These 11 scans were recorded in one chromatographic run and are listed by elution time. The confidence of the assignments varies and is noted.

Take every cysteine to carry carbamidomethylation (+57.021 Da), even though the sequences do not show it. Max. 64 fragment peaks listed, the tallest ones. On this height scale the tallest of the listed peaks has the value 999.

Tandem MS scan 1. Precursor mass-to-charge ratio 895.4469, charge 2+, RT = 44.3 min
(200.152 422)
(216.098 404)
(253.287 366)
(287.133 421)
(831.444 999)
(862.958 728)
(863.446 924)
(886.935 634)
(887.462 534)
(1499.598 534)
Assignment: TNANTVTEQPAATESKK
Assignment confidence: weak, 60%
Fragment annotation:
(200.152 422) ?
(216.098 404) b2
(253.287 366) ?
(287.133 421) b3
(831.444 999) y8
(862.958 728) ?
(863.446 924) ?
(886.935 634) parent-17^2+
(887.462 534) ?
(1499.598 534) ?

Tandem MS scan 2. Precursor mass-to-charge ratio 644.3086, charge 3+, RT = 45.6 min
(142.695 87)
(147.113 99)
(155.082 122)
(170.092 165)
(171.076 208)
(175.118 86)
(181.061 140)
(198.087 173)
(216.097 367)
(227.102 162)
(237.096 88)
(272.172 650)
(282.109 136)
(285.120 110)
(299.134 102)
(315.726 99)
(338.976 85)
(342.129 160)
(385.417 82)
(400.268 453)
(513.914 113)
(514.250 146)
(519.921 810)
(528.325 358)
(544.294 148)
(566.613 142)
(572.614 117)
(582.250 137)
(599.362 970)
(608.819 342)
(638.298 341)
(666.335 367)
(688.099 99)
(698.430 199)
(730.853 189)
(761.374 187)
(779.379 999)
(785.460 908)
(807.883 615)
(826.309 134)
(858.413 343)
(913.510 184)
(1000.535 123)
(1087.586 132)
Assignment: QSTGPEDESSQSVAQKPR
Assignment confidence: very strong, 99%
Fragment annotation:
(142.695 87) ?
(147.113 99) ?
(155.082 122) int. GP
(170.092 165) ?
(171.076 208) ?
(175.118 86) y1
(181.061 140) ?
(198.087 173) b2-18
(216.097 367) b2
(227.102 162) int. PE
(237.096 88) ?
(272.172 650) y2
(282.109 136) ?
(285.120 110) ?
(299.134 102) b3-18
(315.726 99) ?
(338.976 85) ?
(342.129 160) int. PED
(385.417 82) ?
(400.268 453) y3
(513.914 113) ?
(514.250 146) ?
(519.921 810) ?
(528.325 358) y4
(544.294 148) y10^2+
(566.613 142) ?
(572.614 117) y16^3+
(582.250 137) b6-18
(599.362 970) y5
(608.819 342) y11^2+
(638.298 341) parent-18^3+
(666.335 367) y12^2+
(688.099 99) ?
(698.430 199) y6
(730.853 189) y13^2+
(761.374 187) ?
(779.379 999) y14^2+
(785.460 908) y7
(807.883 615) y15^2+
(826.309 134) b8-18
(858.413 343) y16^2+
(913.510 184) y8
(1000.535 123) ?
(1087.586 132) y10

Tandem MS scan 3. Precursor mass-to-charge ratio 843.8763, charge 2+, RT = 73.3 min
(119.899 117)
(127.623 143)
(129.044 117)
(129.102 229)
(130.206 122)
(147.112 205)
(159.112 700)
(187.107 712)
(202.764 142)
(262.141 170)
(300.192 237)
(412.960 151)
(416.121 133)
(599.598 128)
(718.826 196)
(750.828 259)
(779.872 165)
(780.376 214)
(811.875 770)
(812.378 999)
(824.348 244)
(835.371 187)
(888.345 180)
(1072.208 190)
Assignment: SVLTNFHGM(ox)SM(ox)TSDK
Assignment confidence: strong, 90%
Fragment annotation:
(119.899 117) ?
(127.623 143) ?
(129.044 117) ?
(129.102 229) y1-18
(130.206 122) ?
(147.112 205) y1
(159.112 700) a2
(187.107 712) b2
(202.764 142) ?
(262.141 170) y2
(300.192 237) b3
(412.960 151) ?
(416.121 133) ?
(599.598 128) ?
(718.826 196) y13-64^2+
(750.828 259) y13^2+
(779.872 165) ?
(780.376 214) ?
(811.875 770) parent-64^2+
(812.378 999) parent-64^2+ 13C
(824.348 244) y8-64
(835.371 187) parent-17^2+
(888.345 180) y8
(1072.208 190) ?

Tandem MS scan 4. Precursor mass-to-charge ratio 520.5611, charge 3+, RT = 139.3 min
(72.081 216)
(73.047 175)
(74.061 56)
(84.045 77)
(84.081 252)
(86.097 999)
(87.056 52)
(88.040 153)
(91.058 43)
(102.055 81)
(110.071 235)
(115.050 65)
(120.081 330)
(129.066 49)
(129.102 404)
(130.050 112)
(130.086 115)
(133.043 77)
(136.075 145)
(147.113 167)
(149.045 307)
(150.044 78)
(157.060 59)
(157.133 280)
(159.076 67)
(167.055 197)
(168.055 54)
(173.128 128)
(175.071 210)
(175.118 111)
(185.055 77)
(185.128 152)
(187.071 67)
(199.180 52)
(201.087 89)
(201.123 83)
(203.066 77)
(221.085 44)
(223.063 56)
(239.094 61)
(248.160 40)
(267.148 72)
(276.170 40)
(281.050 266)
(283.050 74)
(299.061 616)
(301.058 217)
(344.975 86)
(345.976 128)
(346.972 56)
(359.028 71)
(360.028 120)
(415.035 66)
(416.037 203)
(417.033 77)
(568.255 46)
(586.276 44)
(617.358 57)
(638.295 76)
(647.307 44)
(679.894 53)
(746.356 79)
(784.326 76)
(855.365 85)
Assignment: DSDAEEFKGWM(ox)TK
Assignment confidence: strong, 90%
Fragment annotation:
(72.081 216) ?
(73.047 175) ?
(74.061 56) y1^2+
(84.045 77) immonium E-18
(84.081 252) immonium K-17
(86.097 999) ?
(87.056 52) ?
(88.040 153) a1
(91.058 43) ?
(102.055 81) immonium E
(110.071 235) ?
(115.050 65) ?
(120.081 330) immonium F
(129.066 49) ?
(129.102 404) y1-18
(130.050 112) ?
(130.086 115) y1-17
(133.043 77) ?
(136.075 145) ?
(147.113 167) y1
(149.045 307) ?
(150.044 78) ?
(157.060 59) ?
(157.133 280) ?
(159.076 67) ?
(167.055 197) ?
(168.055 54) ?
(173.128 128) ?
(175.071 210) a2
(175.118 111) ?
(185.055 77) b2-18
(185.128 152) ?
(187.071 67) ?
(199.180 52) ?
(201.087 89) ?
(201.123 83) ?
(203.066 77) b2
(221.085 44) ?
(223.063 56) ?
(239.094 61) ?
(248.160 40) y2
(267.148 72) ?
(276.170 40) ?
(281.050 266) ?
(283.050 74) ?
(299.061 616) ?
(301.058 217) ?
(344.975 86) ?
(345.976 128) ?
(346.972 56) ?
(359.028 71) ?
(360.028 120) ?
(415.035 66) ?
(416.037 203) ?
(417.033 77) ?
(568.255 46) ?
(586.276 44) y9^2+
(617.358 57) ?
(638.295 76) y5
(647.307 44) ?
(679.894 53) ?
(746.356 79) ?
(784.326 76) ?
(855.365 85) ?

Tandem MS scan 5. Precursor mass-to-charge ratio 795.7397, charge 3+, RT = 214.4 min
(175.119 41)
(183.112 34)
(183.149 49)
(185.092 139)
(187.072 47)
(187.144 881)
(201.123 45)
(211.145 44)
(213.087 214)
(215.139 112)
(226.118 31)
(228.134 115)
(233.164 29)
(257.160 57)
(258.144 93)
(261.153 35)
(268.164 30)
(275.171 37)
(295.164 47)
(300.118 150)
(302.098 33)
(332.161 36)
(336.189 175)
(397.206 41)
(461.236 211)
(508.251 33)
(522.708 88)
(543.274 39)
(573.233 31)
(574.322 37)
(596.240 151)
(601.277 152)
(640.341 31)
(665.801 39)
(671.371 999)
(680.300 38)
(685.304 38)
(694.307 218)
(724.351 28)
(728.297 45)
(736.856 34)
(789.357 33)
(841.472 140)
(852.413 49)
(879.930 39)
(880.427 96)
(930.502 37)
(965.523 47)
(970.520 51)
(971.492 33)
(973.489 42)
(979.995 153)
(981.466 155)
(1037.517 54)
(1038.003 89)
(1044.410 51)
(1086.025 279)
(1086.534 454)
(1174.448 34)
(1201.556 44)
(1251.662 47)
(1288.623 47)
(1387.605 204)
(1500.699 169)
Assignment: TLPDSIARPDYADEGIPIGEQK
Assignment confidence: very strong, 99%
Fragment annotation:
(175.119 41) ?
(183.112 34) int. SI-18
(183.149 49) int. LP-28
(185.092 139) int. PD-28
(187.072 47) int. AD
(187.144 881) a2
(201.123 45) int. SI
(211.145 44) int. LP
(213.087 214) int. PD
(215.139 112) b2
(226.118 31) ?
(228.134 115) ?
(233.164 29) ?
(257.160 57) y2-18
(258.144 93) y2-17
(261.153 35) ?
(268.164 30) int. GIP
(275.171 37) y2
(295.164 47) ?
(300.118 150) int. PDS
(302.098 33) int. DEG
(332.161 36) ?
(336.189 175) y6^2+
(397.206 41) int. EGIP
(461.236 211) y4
(508.251 33) ?
(522.708 88) ?
(543.274 39) y10^2+
(573.233 31) ?
(574.322 37) y5
(596.240 151) ?
(601.277 152) ?
(640.341 31) int. PDSIAR
(665.801 39) ?
(671.371 999) y6
(680.300 38) ?
(685.304 38) ?
(694.307 218) ?
(724.351 28) ?
(728.297 45) ?
(736.856 34) ?
(789.357 33) ?
(841.472 140) y8
(852.413 49) ?
(879.930 39) y16^2+
(880.427 96) ?
(930.502 37) ?
(965.523 47) ?
(970.520 51) y9
(971.492 33) y18-17^2+
(973.489 42) ?
(979.995 153) y18^2+
(981.466 155) ?
(1037.517 54) y19^2+
(1038.003 89) ?
(1044.410 51) ?
(1086.025 279) y20^2+
(1086.534 454) y20^2+ 13C
(1174.448 34) ?
(1201.556 44) ?
(1251.662 47) ?
(1288.623 47) ?
(1387.605 204) ?
(1500.699 169) ?

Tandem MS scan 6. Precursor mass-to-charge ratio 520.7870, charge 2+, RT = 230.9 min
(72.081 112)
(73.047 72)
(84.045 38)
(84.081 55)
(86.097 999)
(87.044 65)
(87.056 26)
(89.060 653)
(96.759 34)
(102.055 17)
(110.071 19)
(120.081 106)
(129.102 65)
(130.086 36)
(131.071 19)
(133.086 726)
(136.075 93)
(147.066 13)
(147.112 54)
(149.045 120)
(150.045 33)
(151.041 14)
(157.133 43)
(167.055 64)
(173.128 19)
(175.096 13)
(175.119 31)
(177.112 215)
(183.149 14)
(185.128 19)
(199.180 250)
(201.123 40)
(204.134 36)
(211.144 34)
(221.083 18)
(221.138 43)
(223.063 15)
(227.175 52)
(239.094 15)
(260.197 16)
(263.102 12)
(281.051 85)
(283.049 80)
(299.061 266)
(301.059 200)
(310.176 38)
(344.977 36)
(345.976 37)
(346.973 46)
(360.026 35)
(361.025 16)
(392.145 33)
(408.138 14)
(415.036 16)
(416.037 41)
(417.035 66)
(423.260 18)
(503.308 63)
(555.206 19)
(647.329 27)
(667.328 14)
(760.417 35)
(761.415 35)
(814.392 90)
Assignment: LIFDEYIK
Assignment confidence: very strong, 99%
Fragment annotation:
(72.081 112) ?
(73.047 72) ?
(84.045 38) immonium E-18
(84.081 55) immonium K-17
(86.097 999) immonium L/I
(87.044 65) ?
(87.056 26) ?
(89.060 653) ?
(96.759 34) ?
(102.055 17) immonium E
(110.071 19) ?
(120.081 106) immonium F
(129.102 65) y1-18
(130.086 36) y1-17
(131.071 19) ?
(133.086 726) ?
(136.075 93) immonium Y
(147.066 13) ?
(147.112 54) y1
(149.045 120) ?
(150.045 33) ?
(151.041 14) ?
(157.133 43) ?
(167.055 64) ?
(173.128 19) ?
(175.096 13) ?
(175.119 31) ?
(177.112 215) ?
(183.149 14) ?
(185.128 19) ?
(199.180 250) a2
(201.123 40) ?
(204.134 36) ?
(211.144 34) ?
(221.083 18) ?
(221.138 43) ?
(223.063 15) ?
(227.175 52) b2
(239.094 15) ?
(260.197 16) y2
(263.102 12) ?
(281.051 85) ?
(283.049 80) ?
(299.061 266) ?
(301.059 200) ?
(310.176 38) ?
(344.977 36) ?
(345.976 37) ?
(346.973 46) ?
(360.026 35) ?
(361.025 16) ?
(392.145 33) int. FDE
(408.138 14) int. DEY
(415.036 16) ?
(416.037 41) ?
(417.035 66) ?
(423.260 18) y3
(503.308 63) ?
(555.206 19) int. FDEY
(647.329 27) ?
(667.328 14) y5
(760.417 35) ?
(761.415 35) ?
(814.392 90) y6

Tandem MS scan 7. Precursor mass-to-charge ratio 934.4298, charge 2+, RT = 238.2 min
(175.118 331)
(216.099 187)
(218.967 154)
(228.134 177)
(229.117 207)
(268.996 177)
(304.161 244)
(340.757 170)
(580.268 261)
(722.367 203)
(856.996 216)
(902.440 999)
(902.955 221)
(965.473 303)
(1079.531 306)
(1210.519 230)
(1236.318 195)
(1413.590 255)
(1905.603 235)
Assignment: IDVQDSMNSANIFEER
Assignment confidence: strong, 90%
Fragment annotation:
(175.118 331) y1
(216.099 187) ?
(218.967 154) ?
(228.134 177) ?
(229.117 207) b2
(268.996 177) ?
(304.161 244) y2
(340.757 170) ?
(580.268 261) y4
(722.367 203) ?
(856.996 216) ?
(902.440 999) ?
(902.955 221) ?
(965.473 303) y8
(1079.531 306) y9
(1210.519 230) ?
(1236.318 195) ?
(1413.590 255) ?
(1905.603 235) ?

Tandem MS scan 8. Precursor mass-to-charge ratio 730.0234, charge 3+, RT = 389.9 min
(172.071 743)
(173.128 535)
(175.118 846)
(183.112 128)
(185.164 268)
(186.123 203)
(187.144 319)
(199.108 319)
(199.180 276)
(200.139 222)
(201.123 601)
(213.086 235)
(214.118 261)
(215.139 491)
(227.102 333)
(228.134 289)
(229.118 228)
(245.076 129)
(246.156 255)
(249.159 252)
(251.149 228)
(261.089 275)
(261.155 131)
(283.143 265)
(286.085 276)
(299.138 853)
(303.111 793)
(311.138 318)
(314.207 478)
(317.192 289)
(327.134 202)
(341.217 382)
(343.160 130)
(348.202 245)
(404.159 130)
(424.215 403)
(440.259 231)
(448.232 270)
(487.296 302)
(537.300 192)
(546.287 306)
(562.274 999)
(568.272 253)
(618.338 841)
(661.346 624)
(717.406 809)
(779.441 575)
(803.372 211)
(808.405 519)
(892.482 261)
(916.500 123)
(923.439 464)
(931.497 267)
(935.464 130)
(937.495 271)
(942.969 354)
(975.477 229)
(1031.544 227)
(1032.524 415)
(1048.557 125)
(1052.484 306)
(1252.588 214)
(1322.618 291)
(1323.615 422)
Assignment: YYSNKFPEVEDVVMVNVR
Assignment confidence: strong, 90%
Fragment annotation:
(172.071 743) ?
(173.128 535) ?
(175.118 846) y1
(183.112 128) ?
(185.164 268) ?
(186.123 203) ?
(187.144 319) ?
(199.108 319) ?
(199.180 276) ?
(200.139 222) ?
(201.123 601) ?
(213.086 235) ?
(214.118 261) ?
(215.139 491) ?
(227.102 333) ?
(228.134 289) ?
(229.118 228) ?
(245.076 129) ?
(246.156 255) ?
(249.159 252) ?
(251.149 228) ?
(261.089 275) ?
(261.155 131) ?
(283.143 265) ?
(286.085 276) ?
(299.138 853) a2
(303.111 793) ?
(311.138 318) ?
(314.207 478) ?
(317.192 289) ?
(327.134 202) b2
(341.217 382) ?
(343.160 130) ?
(348.202 245) ?
(404.159 130) ?
(424.215 403) ?
(440.259 231) ?
(448.232 270) ?
(487.296 302) y4
(537.300 192) ?
(546.287 306) ?
(562.274 999) ?
(568.272 253) ?
(618.338 841) y5
(661.346 624) ?
(717.406 809) y6
(779.441 575) ?
(803.372 211) b6
(808.405 519) ?
(892.482 261) ?
(916.500 123) ?
(923.439 464) ?
(931.497 267) y8
(935.464 130) ?
(937.495 271) ?
(942.969 354) ?
(975.477 229) ?
(1031.544 227) ?
(1032.524 415) ?
(1048.557 125) ?
(1052.484 306) ?
(1252.588 214) ?
(1322.618 291) ?
(1323.615 422) ?

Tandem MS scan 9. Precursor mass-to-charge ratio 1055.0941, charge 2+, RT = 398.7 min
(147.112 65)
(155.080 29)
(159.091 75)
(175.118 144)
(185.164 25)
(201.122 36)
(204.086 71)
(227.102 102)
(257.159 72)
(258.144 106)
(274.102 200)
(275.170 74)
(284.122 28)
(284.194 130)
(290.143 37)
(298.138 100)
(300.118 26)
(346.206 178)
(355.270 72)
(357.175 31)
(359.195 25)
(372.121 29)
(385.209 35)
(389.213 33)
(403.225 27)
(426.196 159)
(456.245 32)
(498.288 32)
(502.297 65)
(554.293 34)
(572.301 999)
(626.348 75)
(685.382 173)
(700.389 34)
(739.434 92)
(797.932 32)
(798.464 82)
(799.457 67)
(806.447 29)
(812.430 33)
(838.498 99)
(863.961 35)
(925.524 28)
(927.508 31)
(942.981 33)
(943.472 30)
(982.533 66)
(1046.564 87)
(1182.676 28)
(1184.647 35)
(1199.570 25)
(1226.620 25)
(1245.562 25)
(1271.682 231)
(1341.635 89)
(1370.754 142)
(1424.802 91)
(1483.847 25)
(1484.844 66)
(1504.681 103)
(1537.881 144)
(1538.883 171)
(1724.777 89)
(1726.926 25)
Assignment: LGLVDQLVSKEELLPEAQK
Assignment confidence: very strong, 99%
Fragment annotation:
(147.112 65) y1
(155.080 29) ?
(159.091 75) ?
(175.118 144) ?
(185.164 25) ?
(201.122 36) ?
(204.086 71) ?
(227.102 102) int. PE
(257.159 72) y2-18
(258.144 106) y2-17
(274.102 200) ?
(275.170 74) y2
(284.122 28) ?
(284.194 130) b3
(290.143 37) ?
(298.138 100) int. PEA
(300.118 26) ?
(346.206 178) y3
(355.270 72) ?
(357.175 31) int. DQL
(359.195 25) ?
(372.121 29) ?
(385.209 35) int. GLVD
(389.213 33) ?
(403.225 27) ?
(426.196 159) int. PEAQ
(456.245 32) int. LVDQ
(498.288 32) b5
(502.297 65) ?
(554.293 34) y5-18
(572.301 999) y5
(626.348 75) b6
(685.382 173) y6
(700.389 34) ?
(739.434 92) b7
(797.932 32) y14-17^2+
(798.464 82) y7
(799.457 67) ?
(806.447 29) y14^2+
(812.430 33) ?
(838.498 99) b8
(863.961 35) y15^2+
(925.524 28) b9
(927.508 31) y8
(942.981 33) ?
(943.472 30) ?
(982.533 66) ?
(1046.564 87) parent-17^2+
(1182.676 28) b11
(1184.647 35) y10
(1199.570 25) ?
(1226.620 25) ?
(1245.562 25) ?
(1271.682 231) y11
(1341.635 89) ?
(1370.754 142) y12
(1424.802 91) b13
(1483.847 25) y13
(1484.844 66) ?
(1504.681 103) ?
(1537.881 144) b14
(1538.883 171) b14 13C
(1724.777 89) ?
(1726.926 25) y15
Probable second peptide in the scan: TGDIGYYDDEGLFYLVDR, charge 2, m/z 1055.98; its peaks: 175.118 [y1]; 274.102 [b3]; 290.143 [y2]; 389.213 [y3]; 502.297 [y4]; 812.430 [y6]; 982.533 [y8]; 1341.635 [y11]; 1504.681 [y12]; 1724.777 [y14]

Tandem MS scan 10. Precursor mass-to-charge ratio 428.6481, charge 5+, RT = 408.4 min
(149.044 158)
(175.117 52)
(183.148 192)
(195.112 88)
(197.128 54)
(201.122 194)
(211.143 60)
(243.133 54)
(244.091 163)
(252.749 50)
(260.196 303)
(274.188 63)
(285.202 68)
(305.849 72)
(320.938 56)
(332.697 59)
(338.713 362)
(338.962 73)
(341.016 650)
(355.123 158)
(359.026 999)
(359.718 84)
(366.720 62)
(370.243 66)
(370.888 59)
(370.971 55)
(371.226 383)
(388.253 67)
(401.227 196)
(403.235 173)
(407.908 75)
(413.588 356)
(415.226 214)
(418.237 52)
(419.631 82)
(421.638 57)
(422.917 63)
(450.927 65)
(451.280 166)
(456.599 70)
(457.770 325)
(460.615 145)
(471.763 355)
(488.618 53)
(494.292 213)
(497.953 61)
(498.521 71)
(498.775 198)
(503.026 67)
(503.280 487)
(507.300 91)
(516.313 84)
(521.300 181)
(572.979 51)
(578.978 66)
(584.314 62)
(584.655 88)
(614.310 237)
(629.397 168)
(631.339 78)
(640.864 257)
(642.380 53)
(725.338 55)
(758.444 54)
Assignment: IKRPYFHVKPLEQDQLK
Assignment confidence: very strong, 99%
Fragment annotation:
(149.044 158) ?
(175.117 52) ?
(183.148 192) ?
(195.112 88) ?
(197.128 54) ?
(201.122 194) ?
(211.143 60) ?
(243.133 54) ?
(244.091 163) ?
(252.749 50) ?
(260.196 303) y2
(274.188 63) ?
(285.202 68) ?
(305.849 72) ?
(320.938 56) ?
(332.697 59) ?
(338.713 362) ?
(338.962 73) ?
(341.016 650) ?
(355.123 158) ?
(359.026 999) ?
(359.718 84) ?
(366.720 62) ?
(370.243 66) y3-18
(370.888 59) ?
(370.971 55) ?
(371.226 383) y3-17
(388.253 67) y3
(401.227 196) ?
(403.235 173) b6^2+
(407.908 75) ?
(413.588 356) ?
(415.226 214) ?
(418.237 52) ?
(419.631 82) ?
(421.638 57) ?
(422.917 63) b10^3+
(450.927 65) ?
(451.280 166) ?
(456.599 70) ?
(457.770 325) ?
(460.615 145) b11^3+
(471.763 355) b7^2+
(488.618 53) ?
(494.292 213) ?
(497.953 61) ?
(498.521 71) ?
(498.775 198) ?
(503.026 67) ?
(503.280 487) y4
(507.300 91) ?
(516.313 84) ?
(521.300 181) b8^2+
(572.979 51) ?
(578.978 66) ?
(584.314 62) ?
(584.655 88) b14^3+
(614.310 237) y5-17
(629.397 168) ?
(631.339 78) y5
(640.864 257) ?
(642.380 53) ?
(725.338 55) ?
(758.444 54) ?

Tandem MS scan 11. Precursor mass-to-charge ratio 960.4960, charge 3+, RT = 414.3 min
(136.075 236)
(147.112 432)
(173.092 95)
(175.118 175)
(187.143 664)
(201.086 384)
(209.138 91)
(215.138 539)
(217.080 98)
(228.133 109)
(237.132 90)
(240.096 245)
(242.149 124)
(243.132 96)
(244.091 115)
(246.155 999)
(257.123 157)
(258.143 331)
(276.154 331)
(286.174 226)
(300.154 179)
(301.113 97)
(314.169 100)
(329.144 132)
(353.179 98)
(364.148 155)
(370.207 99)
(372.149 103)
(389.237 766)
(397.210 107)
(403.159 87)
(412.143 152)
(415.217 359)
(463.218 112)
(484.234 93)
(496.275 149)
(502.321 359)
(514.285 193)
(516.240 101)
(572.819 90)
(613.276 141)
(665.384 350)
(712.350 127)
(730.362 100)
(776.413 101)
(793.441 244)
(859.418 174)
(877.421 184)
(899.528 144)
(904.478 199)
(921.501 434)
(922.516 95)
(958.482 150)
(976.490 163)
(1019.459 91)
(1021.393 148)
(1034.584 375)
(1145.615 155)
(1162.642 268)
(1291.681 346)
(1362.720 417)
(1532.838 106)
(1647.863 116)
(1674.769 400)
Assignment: TLAEVSEFVQQDGLAEQIQQYILEK
Assignment confidence: very strong, 99%
Fragment annotation:
(136.075 236) immonium Y
(147.112 432) y1
(173.092 95) int. AE-28
(175.118 175) ?
(187.143 664) a2
(201.086 384) int. AE
(209.138 91) ?
(215.138 539) b2
(217.080 98) int. SE
(228.133 109) int. VQ
(237.132 90) ?
(240.096 245) ?
(242.149 124) int. QI
(243.132 96) int. LE
(244.091 115) int. QD
(246.155 999) ?
(257.123 157) int. QQ
(258.143 331) y2-18
(276.154 331) y2
(286.174 226) b3
(300.154 179) int. AEV
(301.113 97) int. QDG
(314.169 100) int. LAE
(329.144 132) int. AEQ
(353.179 98) ?
(364.148 155) int. SEF
(370.207 99) int. QIQ
(372.149 103) int. QQD
(389.237 766) y3
(397.210 107) b4-18
(403.159 87) ?
(412.143 152) ?
(415.217 359) b4
(463.218 112) int. VSEF
(484.234 93) ?
(496.275 149) b5-18
(502.321 359) y4
(514.285 193) b5
(516.240 101) ?
(572.819 90) y9-18^2+
(613.276 141) ?
(665.384 350) y5
(712.350 127) b7-18
(730.362 100) b7
(776.413 101) y6-17
(793.441 244) y6
(859.418 174) b8-18
(877.421 184) b8
(899.528 144) ?
(904.478 199) y7-17
(921.501 434) y7
(922.516 95) ?
(958.482 150) b9-18
(976.490 163) b9
(1019.459 91) ?
(1021.393 148) ?
(1034.584 375) y8
(1145.615 155) y9-17
(1162.642 268) y9
(1291.681 346) y10
(1362.720 417) y11
(1532.838 106) y13
(1647.863 116) y14
(1674.769 400) ?

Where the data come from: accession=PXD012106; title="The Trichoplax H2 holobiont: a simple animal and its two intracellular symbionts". Source species: Trichoplax sp. H2. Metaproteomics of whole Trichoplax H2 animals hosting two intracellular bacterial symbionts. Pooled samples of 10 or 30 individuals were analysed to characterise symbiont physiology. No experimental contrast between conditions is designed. The proteins had been digested by trypsin. Peptides were fragmented with HCD and the spectra were recorded on Q Exactive.